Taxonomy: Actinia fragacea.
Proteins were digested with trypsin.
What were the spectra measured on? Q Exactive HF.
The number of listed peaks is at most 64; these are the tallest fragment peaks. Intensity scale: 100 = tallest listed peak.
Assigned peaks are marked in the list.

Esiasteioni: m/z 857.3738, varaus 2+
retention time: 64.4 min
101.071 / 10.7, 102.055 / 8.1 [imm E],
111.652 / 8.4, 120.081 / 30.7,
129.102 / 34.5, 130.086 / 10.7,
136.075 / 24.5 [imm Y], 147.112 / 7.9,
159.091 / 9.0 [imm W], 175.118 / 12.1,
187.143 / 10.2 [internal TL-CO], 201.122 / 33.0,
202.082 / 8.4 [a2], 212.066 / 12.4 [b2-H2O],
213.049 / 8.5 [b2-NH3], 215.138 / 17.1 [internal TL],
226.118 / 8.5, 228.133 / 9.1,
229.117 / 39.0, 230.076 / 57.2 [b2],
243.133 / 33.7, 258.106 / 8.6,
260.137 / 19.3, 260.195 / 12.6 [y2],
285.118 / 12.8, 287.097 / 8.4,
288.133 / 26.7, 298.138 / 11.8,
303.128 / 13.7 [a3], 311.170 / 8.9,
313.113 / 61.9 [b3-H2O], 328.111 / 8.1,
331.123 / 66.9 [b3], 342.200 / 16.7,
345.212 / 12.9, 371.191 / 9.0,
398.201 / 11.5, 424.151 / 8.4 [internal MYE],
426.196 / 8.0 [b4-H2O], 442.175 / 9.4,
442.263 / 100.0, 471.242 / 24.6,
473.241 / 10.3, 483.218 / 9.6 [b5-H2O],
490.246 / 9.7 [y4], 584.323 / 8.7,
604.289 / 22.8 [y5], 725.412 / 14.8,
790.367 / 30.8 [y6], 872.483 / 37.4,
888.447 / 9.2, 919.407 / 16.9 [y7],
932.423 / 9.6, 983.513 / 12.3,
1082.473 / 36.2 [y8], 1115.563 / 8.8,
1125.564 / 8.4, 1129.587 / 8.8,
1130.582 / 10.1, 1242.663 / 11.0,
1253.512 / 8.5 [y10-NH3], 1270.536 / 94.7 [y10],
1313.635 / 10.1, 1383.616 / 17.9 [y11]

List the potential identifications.
DNTLGMYEWNDDKL 99%